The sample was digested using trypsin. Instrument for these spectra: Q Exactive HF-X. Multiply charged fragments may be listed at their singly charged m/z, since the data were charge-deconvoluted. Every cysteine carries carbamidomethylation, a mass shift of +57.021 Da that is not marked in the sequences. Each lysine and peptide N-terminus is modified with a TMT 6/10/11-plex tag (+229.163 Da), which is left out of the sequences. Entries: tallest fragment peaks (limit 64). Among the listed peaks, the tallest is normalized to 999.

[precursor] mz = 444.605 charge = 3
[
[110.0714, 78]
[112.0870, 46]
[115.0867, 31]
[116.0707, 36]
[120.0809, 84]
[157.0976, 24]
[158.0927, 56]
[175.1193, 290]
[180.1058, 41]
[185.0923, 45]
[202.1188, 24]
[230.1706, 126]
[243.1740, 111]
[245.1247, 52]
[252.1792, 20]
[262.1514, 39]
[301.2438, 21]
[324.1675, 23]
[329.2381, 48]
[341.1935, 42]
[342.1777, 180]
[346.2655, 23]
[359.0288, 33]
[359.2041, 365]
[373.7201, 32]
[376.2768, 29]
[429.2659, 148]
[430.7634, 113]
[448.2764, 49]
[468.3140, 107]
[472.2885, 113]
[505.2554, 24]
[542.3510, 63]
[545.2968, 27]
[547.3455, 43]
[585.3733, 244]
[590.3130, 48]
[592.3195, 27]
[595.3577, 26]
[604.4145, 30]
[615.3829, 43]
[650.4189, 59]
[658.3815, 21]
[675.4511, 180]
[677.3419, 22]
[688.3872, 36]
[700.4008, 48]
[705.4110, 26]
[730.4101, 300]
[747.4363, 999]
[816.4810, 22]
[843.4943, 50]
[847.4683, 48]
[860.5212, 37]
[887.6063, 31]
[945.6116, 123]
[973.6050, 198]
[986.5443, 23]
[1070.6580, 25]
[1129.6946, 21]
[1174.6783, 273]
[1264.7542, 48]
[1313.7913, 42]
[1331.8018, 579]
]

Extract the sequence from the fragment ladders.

The precursor has m/z 444.605 and charge 3+, which gives a neutral mass of 1330.793 Da.

y series, reading in from the C-terminus, initial value water plus a proton (19.018):
y1 175.1193: +156.1015 = R
y2 262.1514: +87.0321 = S
y3 359.2041: +97.0527 = P
y4 472.2885: +113.0844 = L/I
y5 585.3733: +113.0848 = L/I
y6 700.4008: +115.0275 = D
y7 847.4683: +147.0675 = F
From the last y ion to the intact peptide (MH+): 484.33 = possibly R + V, after taking off the terminal +229.16 (order not shown)

b ladder, read from the N-terminal end, beginning with a proton (1.007):
b1 329.2381: +328.2308 = V with the terminal +229.16
b 747.4363: +418.1982 = an unread stretch
b 860.5212: +113.0849 = L/I
b 973.6050: +113.0838 = L/I
b 1070.6580: +97.0530 = P
The whole peptide (MH+ - H2O) lies 243.13 above the last b ion, matching possibly R + S (order not shown)

Across the two ladders, b 329.2381 to the complement of y 847.4683: 156.10 = R

This spectrum was matched to VRFDILPSR, which has a computed mass of 1330.792 Da. The ladders do not distinguish L from I.

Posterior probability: 99%
Fragment ions: 112.0870 (imm R-NH3) | 120.0809 (imm F) | 157.0976 (int. PS-CO) | 158.0927 (y1-NH3) | 175.1193 (y1) | 180.1058 (y3^2+) | 185.0923 (int. PS) | 230.1706 (cleaved tag) | 243.1740 (b2^2+) | 245.1247 (y2-NH3) | 262.1514 (y2) | 301.2438 (a1) | 329.2381 (b1) | 341.1935 (y3-H2O) | 342.1777 (y3-NH3) | 359.2041 (y3) | 430.7634 (b5^2+) | 468.3140 (b2-NH3) | 472.2885 (y4) | 585.3733 (y5) | 604.4145 (a3) | 615.3829 (b3-NH3) | 700.4008 (y6) | 730.4101 (b4-NH3) | 747.4363 (b4) | 843.4943 (b5-NH3) | 847.4683 (y7) | 860.5212 (b5) | 945.6116 (a6) | 973.6050 (b6) | 986.5443 (y8-NH3) | 1070.6580 (b7) | 1331.8018 (parent)